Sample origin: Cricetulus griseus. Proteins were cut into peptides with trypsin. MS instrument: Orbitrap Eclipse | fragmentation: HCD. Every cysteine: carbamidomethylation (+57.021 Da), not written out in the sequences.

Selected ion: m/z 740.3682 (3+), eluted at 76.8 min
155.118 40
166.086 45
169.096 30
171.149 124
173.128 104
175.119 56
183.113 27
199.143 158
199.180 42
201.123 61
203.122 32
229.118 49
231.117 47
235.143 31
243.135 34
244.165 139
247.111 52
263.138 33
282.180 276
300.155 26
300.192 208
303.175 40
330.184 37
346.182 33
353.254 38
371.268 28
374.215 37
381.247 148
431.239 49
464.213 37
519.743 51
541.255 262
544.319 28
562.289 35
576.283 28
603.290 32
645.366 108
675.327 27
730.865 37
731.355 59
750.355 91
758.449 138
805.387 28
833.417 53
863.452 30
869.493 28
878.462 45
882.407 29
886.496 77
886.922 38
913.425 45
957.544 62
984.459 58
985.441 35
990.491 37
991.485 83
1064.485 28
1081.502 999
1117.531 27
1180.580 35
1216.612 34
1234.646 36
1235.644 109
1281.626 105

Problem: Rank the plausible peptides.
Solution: VMVATQQEM(ox)NNAQLTLQQR [0.90]; or VM(ox)VATQQEMNNAQLTLQQR [0.10]

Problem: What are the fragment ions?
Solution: 175.119 = y1 +R, 303.175 = y2 +Q, 431.239 = y3 +Q, 544.319 = y4 +L, 645.366 = y5 +T, 758.449 = y6 +L, 957.544 = y8 +AQ, 731.355 = y12^2, 231.117 = b2 +VM, 330.184 = b3 +V, 203.122 = a2

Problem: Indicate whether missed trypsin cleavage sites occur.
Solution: No missed sites.

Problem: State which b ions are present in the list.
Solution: b2 and b3.

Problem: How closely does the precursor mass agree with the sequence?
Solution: The calculated m/z equals 740.3684; accordingly, the error equals -0.3 ppm.